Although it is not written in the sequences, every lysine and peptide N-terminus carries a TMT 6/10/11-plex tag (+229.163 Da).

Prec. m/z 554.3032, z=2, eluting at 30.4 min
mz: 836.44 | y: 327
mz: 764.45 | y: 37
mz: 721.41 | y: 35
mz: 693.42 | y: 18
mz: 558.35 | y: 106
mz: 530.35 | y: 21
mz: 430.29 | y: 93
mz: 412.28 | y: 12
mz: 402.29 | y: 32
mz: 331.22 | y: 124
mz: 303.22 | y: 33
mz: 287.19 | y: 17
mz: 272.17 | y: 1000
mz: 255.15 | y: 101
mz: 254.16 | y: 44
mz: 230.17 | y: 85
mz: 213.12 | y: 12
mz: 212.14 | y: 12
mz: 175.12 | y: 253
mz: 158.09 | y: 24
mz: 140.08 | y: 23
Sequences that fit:
1. TVQYDPR: firm, 99%
Modified residues: only the fixed ones
Precursor error: -0.4 ppm
Intensity explained: 96%
Observed mass: 1106.592 Da
Residues whose order the peaks leave open: none
Fragment ions: 158.09 y1-NH3; 175.12 y1; 230.17 cleaved tag; 254.16 y2-H2O; 255.15 y2-NH3; 272.17 y2; 303.22 a1; 331.22 b1; 402.29 a2; 412.28 b2-H2O; 430.29 b2; 530.35 a3; 558.35 b3; 693.42 a4; 721.41 b4; 836.44 b5

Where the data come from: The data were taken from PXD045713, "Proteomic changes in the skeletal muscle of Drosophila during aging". Material from Drosophila melanogaster was analysed. Recorded for this sample: run type: fraction series; strain: w1118; material: thorax (skeletal muscle), male; mixed conditions: age 1 week and 8 weeks; fraction: 12. Enzyme used for proteolysis: trypsin. Which instrument and fragmentation? Orbitrap Fusion and HCD.